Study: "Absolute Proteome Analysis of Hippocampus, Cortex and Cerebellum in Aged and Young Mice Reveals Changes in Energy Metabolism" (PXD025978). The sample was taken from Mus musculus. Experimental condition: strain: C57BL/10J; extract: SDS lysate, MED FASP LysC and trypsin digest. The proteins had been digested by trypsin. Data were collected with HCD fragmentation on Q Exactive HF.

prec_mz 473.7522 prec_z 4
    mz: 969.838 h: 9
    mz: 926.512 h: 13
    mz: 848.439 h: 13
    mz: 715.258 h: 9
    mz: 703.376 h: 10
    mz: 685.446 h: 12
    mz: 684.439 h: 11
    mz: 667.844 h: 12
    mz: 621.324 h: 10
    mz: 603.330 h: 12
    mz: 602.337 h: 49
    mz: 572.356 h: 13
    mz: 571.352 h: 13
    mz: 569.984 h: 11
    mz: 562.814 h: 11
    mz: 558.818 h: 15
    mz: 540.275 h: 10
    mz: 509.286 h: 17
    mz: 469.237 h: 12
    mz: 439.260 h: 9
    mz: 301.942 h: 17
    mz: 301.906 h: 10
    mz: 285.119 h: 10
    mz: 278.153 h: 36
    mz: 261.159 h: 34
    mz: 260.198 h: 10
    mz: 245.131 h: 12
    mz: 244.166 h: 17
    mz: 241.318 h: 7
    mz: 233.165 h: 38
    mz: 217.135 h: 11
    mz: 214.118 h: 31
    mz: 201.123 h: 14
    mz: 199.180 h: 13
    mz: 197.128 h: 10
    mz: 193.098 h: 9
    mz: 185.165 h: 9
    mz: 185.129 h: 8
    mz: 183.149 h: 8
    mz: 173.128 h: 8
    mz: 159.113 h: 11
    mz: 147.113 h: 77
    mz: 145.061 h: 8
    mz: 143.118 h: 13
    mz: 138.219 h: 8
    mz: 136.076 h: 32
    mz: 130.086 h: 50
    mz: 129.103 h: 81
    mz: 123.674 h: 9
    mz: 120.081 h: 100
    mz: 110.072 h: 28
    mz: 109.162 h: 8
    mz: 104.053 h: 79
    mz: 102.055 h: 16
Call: SGTGIAAMSVMRPELIMK, probable
Modified residues: none
Calculated mass: 1890.9729 Da
Error: +3.6 ppm
Share of listed intensity explained: 44%
Bonds covered: 8 of 17
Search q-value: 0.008
Precursor neutral mass: 1890.980 Da
Order taken from the database: S1-G2, T3-A6, M11-I16
Ion assignments:
    mz: 969.838 h: 9 ann: unknown
    mz: 926.512 h: 13 ann: unknown
    mz: 848.439 h: 13 ann: unknown
    mz: 715.258 h: 9 ann: unknown
    mz: 703.376 h: 10 ann: y12^2
    mz: 685.446 h: 12 ann: unknown
    mz: 684.439 h: 11 ann: unknown
    mz: 667.844 h: 12 ann: y11^2
    mz: 621.324 h: 10 ann: unknown
    mz: 603.330 h: 12 ann: unknown
    mz: 602.337 h: 49 ann: y10^2
    mz: 572.356 h: 13 ann: unknown
    mz: 571.352 h: 13 ann: unknown
    mz: 569.984 h: 11 ann: unknown
    mz: 562.814 h: 11 ann: unknown
    mz: 558.818 h: 15 ann: y9^2
    mz: 540.275 h: 10 ann: b7-18
    mz: 509.286 h: 17 ann: y8^2
    mz: 469.237 h: 12 ann: b6-18
    mz: 439.260 h: 9 ann: unknown
    mz: 301.942 h: 17 ann: unknown
    mz: 301.906 h: 10 ann: unknown
    mz: 285.119 h: 10 ann: b4-18
    mz: 278.153 h: 36 ann: y2
    mz: 261.159 h: 34 ann: unknown
    mz: 260.198 h: 10 ann: unknown
    mz: 245.131 h: 12 ann: unknown
    mz: 244.166 h: 17 ann: unknown
    mz: 241.318 h: 7 ann: unknown
    mz: 233.165 h: 38 ann: unknown
    mz: 217.135 h: 11 ann: unknown
    mz: 214.118 h: 31 ann: unknown
    mz: 201.123 h: 14 ann: unknown
    mz: 199.180 h: 13 ann: unknown
    mz: 197.128 h: 10 ann: unknown
    mz: 193.098 h: 9 ann: unknown
    mz: 185.165 h: 9 ann: unknown
    mz: 185.129 h: 8 ann: unknown
    mz: 183.149 h: 8 ann: unknown
    mz: 173.128 h: 8 ann: unknown
    mz: 159.113 h: 11 ann: unknown
    mz: 147.113 h: 77 ann: y1
    mz: 145.061 h: 8 ann: b2
    mz: 143.118 h: 13 ann: unknown
    mz: 138.219 h: 8 ann: unknown
    mz: 136.076 h: 32 ann: unknown
    mz: 130.086 h: 50 ann: y1-17
    mz: 129.103 h: 81 ann: y1-18
    mz: 123.674 h: 9 ann: unknown
    mz: 120.081 h: 100 ann: unknown
    mz: 110.072 h: 28 ann: unknown
    mz: 109.162 h: 8 ann: unknown
    mz: 104.053 h: 79 ann: immonium M
    mz: 102.055 h: 16 ann: immonium E